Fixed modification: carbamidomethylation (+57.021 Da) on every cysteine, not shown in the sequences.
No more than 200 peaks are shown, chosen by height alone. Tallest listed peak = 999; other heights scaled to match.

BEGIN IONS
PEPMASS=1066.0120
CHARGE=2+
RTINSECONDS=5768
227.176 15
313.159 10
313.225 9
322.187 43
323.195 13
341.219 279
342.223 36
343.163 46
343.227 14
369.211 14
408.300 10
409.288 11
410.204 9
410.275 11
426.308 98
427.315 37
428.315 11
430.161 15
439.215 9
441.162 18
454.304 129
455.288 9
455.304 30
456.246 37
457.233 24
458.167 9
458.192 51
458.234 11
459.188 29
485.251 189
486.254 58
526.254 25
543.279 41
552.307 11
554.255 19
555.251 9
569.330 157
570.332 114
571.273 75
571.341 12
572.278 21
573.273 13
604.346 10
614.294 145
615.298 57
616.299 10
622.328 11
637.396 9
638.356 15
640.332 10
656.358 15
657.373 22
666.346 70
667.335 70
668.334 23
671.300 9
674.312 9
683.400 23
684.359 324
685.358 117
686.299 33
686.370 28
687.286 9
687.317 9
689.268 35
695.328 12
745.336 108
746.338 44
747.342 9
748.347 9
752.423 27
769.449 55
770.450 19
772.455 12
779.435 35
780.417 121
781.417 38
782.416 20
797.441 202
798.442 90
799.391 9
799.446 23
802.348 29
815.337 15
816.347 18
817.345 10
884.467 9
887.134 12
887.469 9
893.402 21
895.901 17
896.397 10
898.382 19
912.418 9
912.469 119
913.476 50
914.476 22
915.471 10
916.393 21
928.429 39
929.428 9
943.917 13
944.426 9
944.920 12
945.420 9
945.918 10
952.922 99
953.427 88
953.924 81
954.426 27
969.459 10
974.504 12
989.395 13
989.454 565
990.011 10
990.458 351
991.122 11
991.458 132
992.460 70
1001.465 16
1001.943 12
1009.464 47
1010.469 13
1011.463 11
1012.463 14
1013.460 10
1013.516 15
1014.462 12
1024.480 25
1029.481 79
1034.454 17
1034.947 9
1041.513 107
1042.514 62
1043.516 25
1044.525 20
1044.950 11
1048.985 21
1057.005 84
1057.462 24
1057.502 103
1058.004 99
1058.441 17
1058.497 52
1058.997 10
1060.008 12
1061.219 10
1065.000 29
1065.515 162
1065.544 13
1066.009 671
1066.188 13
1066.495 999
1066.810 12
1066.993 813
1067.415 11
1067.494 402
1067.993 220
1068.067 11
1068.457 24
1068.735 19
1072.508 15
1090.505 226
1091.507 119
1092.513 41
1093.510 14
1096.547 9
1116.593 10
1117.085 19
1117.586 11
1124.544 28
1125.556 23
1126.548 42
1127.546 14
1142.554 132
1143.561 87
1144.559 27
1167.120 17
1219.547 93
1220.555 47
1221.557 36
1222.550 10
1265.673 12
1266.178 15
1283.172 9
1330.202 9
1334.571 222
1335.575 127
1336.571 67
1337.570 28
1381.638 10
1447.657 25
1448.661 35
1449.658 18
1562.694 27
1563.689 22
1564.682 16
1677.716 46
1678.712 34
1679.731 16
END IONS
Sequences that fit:
1. ILNIDDIDETPFMEYFR 99%
Modified residues: none
Monoisotopic mass: 2129.9980 Da
Mass error: +5.4 ppm
Share of listed intensity explained: 64%
Bonds covered: 14 of 16
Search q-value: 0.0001
Neutral mass: 2130.009 Da
Order not fixed by the main ion series: P11-F12, F16-R17
Interpreted peaks: 227.176: b2, 313.225: a3, 322.187: y2, 341.219: b3, 342.223: b3 13C, 343.163: int. NID, 343.227: b3 13C2, 426.308: a4, 427.315: a4 13C, 428.315: a4 13C2, 454.304: b4, 455.304: b4 13C, 456.246: int. LNID, 457.233: int. IDDI, 458.192: int. NIDD, 458.234: int. IDDI 13C, 485.251: y3, 486.254: y3 13C, 552.307: b5-NH3, 569.330: b5, 570.332: b5 13C, 571.341: b5 13C2, 614.294: y4, 615.298: y4 13C, 616.299: y4 13C2, 656.358: a6, 666.346: b6-H2O, 667.335: b6-NH3, 668.334: b6-NH3 13C, 684.359: b6, 685.358: b6 13C, 745.336: y5, 746.338: y5 13C, 747.342: y5 13C2, 769.449: a7, 770.450: a7 13C, 779.435: b7-H2O, 780.417: b7-NH3, 781.417: b7-NH3 13C, 782.416: b7-NH3 13C2, 797.441: b7, 798.442: b7 13C, 799.446: b7 13C2, 895.901: y14++, 896.397: y14++ 13C, 912.469: b8, 913.476: b8 13C, 914.476: b8 13C2, 915.471: b8 13C3, 943.917: y15-H2O++, 944.426: y15-H2O++ 13C, 944.920: y15-H2O++ 13C2, 945.420: y15-H2O++ 13C3, 952.922: y15++, 953.427: y15++ 13C, 953.924: y15++ 13C2, 954.426: y15++ 13C3, 989.454: y7, 990.458: y7 13C, 991.458: y7 13C2, 992.460: y7 13C3, 1009.464: y16++, 1013.516: a9, 1024.480: b9-NH3, 1041.513: b9, 1042.514: b9 13C, 1043.516: b9 13C2, 1044.525: b9 13C3, 1057.005: p-H2O++, 1057.502: p-H2O++ 13C, 1058.004: p-H2O++ 13C2, 1058.497: p-H2O++ 13C3, 1066.009: p++, 1090.505: y8, 1091.507: y8 13C, 1092.513: y8 13C2, 1093.510: y8 13C3, 1124.544: b10-H2O, 1125.556: b10-H2O 13C, 1142.554: b10, 1143.561: b10 13C, 1144.559: b10 13C2, 1219.547: y9, 1220.555: y9 13C, 1221.557: y9 13C2, 1222.550: y9 13C3, 1334.571: y10, 1335.575: y10 13C, 1336.571: y10 13C2, 1337.570: y10 13C3, 1447.657: y11, 1448.661: y11 13C, 1449.658: y11 13C2, 1562.694: y12, 1563.689: y12 13C, 1564.682: y12 13C2, 1677.716: y13, 1678.712: y13 13C

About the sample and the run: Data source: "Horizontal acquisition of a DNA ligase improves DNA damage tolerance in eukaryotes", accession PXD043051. The biological material was derived from Adineta vaga. For digestion, trypsin was used. These spectra were measured on timsTOF Pro.